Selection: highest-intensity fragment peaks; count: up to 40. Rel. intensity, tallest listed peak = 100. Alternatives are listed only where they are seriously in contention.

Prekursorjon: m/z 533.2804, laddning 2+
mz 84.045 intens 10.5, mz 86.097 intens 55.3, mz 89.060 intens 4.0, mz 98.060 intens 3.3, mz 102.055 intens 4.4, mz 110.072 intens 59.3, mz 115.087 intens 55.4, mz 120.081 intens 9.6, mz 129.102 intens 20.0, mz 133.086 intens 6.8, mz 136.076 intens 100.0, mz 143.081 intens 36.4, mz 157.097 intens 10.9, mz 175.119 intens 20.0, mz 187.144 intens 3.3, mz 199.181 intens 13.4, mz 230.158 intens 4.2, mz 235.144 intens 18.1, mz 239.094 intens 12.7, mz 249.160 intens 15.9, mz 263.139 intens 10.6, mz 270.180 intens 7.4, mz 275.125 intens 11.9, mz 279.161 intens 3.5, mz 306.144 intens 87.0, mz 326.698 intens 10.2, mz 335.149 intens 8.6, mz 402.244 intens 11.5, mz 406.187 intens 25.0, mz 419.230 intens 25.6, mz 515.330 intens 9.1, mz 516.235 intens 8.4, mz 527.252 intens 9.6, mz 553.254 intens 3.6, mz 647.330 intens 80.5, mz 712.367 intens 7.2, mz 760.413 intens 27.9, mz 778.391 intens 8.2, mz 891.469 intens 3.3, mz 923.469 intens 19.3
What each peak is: {"y1 +R": 175.119, "y2 +C[Carbamidomethyl]": 335.149, "y3 +A": 406.187, "y5 +IQ": 647.330, "y6 +I": 760.413, "y7 +Y": 923.469, "b1 +[Carbamyl]-V": 143.081, "b2 +Y": 306.144, "b3 +I": 419.230, "y4-H2O": 516.235, "a1": 115.087, "imm(Q-NH3)": 84.045, "imm(L/I)": 86.097, "imm(Y)": 136.076}
Best candidate: [Carbamyl]-VYIIQAC[Carbamidomethyl]R
ID confidence: high, 99%
Alternatives: -
Molecular formula: C46H76N14O13S
Precursor mass error: +2.4 ppm
Explained intensity: 66%
Protein match: Caspase-14 (CASP14, P31944)
Taxon: Homo sapiens
Observed mass: 1064.546 Da
Stretches of unproven order: I4-Q5

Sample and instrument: Material from Homo sapiens was analysed. The proteins were cleaved with trypsin. The method of fragmentation was HCD.